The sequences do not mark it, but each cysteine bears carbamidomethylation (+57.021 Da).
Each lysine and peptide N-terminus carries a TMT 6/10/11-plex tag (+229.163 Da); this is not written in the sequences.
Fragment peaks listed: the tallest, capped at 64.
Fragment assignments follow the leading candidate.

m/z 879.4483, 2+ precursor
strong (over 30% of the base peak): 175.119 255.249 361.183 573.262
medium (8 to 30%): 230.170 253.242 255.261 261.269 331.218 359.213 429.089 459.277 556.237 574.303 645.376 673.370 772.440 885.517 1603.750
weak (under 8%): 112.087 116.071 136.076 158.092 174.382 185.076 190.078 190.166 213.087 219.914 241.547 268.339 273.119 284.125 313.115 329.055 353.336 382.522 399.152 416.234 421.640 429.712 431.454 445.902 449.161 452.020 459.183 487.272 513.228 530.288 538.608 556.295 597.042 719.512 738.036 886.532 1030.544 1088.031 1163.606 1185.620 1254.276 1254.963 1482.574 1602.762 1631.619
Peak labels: imm(R-NH3) = 112.087; y1-NH3 = 158.092; y1 = 175.119; internal DP = 213.087; intact tag = 230.170; y2-NH3 = 273.119; internal PDA = 284.125; a1 = 331.218; b1 = 359.213; y3 = 361.183; internal DPDA = 399.152; b2 = 416.234; y4-NH3 = 459.183; a3 = 459.277; b3 = 487.272; y5-NH3 = 556.237; b4-H2O = 556.295; y5 = 573.262; b4 = 574.303; a5 = 645.376; b5 = 673.370; b6 = 772.440; b7 = 885.517
Plausible peptides:
  EGASVVLANDPDADR	99%
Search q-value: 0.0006
Source protein: Phosphoglucomutase 2 (A0A3Q2G2J3)
Species: Cyprinodon variegatus

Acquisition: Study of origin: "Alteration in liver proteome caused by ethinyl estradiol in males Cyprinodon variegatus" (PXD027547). Species sampled: Cyprinodon variegatus. Liver proteins extracted in urea/thiourea/CHAPS by sonication, acetone precipitated, trypsin digested, TMT10-plex labelled, pooled, high-pH reversed-phase fractionated into 8 fractions; nanoLC (EASY-nLC) ESI-MS/MS on LTQ Orbitrap Elite. The sample: run type: fraction series; material: liver; sex: male; TMT mix: 5 ethinyl estradiol 100 ng/L pools and 5 solvent control (DMSO) pools; time: 7 days exposure. enzyme=trypsin. Mass spectrometer: LTQ Orbitrap Elite.